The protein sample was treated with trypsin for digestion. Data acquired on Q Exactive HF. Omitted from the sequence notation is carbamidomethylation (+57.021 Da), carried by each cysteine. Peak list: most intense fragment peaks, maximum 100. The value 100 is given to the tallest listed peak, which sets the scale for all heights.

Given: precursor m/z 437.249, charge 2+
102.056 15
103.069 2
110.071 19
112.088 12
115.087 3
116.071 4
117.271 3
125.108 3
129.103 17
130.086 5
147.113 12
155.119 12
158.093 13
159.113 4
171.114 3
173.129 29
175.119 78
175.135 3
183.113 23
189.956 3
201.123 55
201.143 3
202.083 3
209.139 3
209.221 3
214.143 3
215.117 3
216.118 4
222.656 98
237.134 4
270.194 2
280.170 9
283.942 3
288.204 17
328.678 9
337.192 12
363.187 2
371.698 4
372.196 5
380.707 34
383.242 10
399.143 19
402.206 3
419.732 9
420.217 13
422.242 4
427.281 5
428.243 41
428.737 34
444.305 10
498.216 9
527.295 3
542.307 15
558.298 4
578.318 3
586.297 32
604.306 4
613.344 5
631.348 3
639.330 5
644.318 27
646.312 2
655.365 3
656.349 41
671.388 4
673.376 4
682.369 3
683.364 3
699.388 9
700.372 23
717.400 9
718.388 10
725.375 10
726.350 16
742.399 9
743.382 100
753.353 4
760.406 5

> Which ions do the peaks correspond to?
175.119 [y1 +R], 288.204 [y2 +I], 444.305 [y3 +R], 280.170 [y4^2+ +D], 673.376 [y5 +N], 337.192 [y5^2+], 760.406 [y6 +S], 380.707 [y6^2+], 201.123 [b2 +LS], 586.297 [b5 +NDR], 158.093 [y1-NH3], 270.194 [y2-H2O], 427.281 [y3-NH3], 542.307 [y4-NH3], 655.365 [y5-H2O], 656.349 [y5-NH3], 328.678 [y5-NH3^2+], 742.399 [y6-H2O], 743.382 [y6-NH3], 371.698 [y6-H2O^2+], 372.196 [y6-NH3^2+], 183.113 [b2-H2O], 173.129 [a2], 558.298 [a5], 428.243 [precursor-H2O^2+], 428.737 [precursor-NH3^2+], 202.083 [int(SN)], 112.088 [R-NH3 immonium]

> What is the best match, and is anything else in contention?
LSNDRIR
Chance of being right: 99%
Could also be: n/a

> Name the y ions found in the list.
y1, y2, y3, y4, y5 and y6.